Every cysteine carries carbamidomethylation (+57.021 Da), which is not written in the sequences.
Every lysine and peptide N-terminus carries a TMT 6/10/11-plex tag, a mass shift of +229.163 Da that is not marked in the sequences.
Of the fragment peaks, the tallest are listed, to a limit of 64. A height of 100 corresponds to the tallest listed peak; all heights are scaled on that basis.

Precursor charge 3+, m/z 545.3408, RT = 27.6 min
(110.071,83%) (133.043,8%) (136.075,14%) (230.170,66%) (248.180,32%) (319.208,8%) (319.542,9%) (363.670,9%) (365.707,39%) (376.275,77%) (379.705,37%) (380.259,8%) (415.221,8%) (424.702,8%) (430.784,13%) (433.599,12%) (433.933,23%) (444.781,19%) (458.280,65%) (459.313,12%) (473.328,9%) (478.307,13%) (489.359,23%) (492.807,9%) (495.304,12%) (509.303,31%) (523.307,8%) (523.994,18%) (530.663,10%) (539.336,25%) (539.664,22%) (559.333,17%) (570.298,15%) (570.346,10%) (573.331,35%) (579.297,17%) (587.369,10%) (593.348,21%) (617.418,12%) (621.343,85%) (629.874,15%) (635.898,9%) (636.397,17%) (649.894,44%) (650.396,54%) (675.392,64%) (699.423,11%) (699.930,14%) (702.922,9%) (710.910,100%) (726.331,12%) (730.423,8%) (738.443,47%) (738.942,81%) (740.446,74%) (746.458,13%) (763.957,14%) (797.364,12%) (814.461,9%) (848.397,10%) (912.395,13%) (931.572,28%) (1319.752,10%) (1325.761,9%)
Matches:
  KATEEQLK [almost certain]
Chemical formula: C64[13C]12H131N14[15N]3O21 | Theoretical neutral mass: 1633.0019 Da | Precursor error: -0.8 ppm | Precursor neutral mass: 1633.001 Da | Stretches of unproven order: K1-T3
Ion assignments: cleaved tag 230.170 | y1 376.275 | b3^2+ 380.259 | b4^2+ 444.781 | y2 489.359 | b5^2+ 509.303 | precursor-H2O^3+ 539.336 | precursor-NH3^3+ 539.664 | b6^2+ 573.331 | y3 617.418 | b7^2+ 629.874 | y4 746.458

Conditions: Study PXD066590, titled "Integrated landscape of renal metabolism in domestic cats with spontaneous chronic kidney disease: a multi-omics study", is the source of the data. This sample is of Felis catus origin. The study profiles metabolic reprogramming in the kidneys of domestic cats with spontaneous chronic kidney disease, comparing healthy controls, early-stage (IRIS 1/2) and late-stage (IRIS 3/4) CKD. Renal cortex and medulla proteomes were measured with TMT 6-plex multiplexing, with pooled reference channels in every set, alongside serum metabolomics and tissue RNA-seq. Recorded for this sample: material: kidney cortex. The peptides come from proteins digested with trypsin. Spectrometer: Orbitrap Fusion Lumos.